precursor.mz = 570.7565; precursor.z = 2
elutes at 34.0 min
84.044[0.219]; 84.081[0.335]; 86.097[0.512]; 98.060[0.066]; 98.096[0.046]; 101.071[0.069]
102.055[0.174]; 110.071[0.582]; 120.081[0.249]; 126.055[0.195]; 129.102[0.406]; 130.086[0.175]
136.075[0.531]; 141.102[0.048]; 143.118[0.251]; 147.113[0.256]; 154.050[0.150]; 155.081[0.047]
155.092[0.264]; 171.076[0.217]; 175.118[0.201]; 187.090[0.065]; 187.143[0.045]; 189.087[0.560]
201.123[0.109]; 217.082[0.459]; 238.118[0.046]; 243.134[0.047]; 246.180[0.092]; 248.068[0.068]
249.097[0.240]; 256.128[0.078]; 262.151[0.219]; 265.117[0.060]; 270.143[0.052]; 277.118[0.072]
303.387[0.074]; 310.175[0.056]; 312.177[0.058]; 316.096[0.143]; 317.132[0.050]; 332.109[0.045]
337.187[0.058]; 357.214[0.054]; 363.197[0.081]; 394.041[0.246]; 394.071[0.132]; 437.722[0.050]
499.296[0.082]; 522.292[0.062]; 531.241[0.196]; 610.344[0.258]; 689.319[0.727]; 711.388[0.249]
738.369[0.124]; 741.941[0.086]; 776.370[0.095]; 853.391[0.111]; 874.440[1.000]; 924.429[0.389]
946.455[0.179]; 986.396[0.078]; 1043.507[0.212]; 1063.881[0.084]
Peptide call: SEADSEFEVK (confidence 99%)
Monoisotopic mass: 1139.4982 Da
Explained intensity: 30%
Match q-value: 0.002
From protein: Bicaudal D-like protein (G4V630)
Measured neutral mass: 1139.498 Da
Order not shown by the fragments: S1-E2, S5-E6, F7-E8
Marked peaks:
* 84.044 = imm(E-H2O)
* 84.081 = imm(K-NH3)
* 102.055 = imm(E)
* 120.081 = imm(F)
* 129.102 = y1-H2O+
* 130.086 = y1-NH3+
* 147.113 = y1+
* 189.087 = a2+
* 217.082 = b2+
* 246.180 = y2+
* 332.109 = internal DSE
* 357.214 = y3-H2O+
* 522.292 = y4+
* 738.369 = y6+
* 853.391 = y7+
* 924.429 = y8+

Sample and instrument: Source organism: Schistosoma mansoni. Sample conditions: material: esophageal fragment of adult worm; time: adult, 45 days after mouse infection. Protease for the digest: trypsin. MS instrument: Q Exactive HF.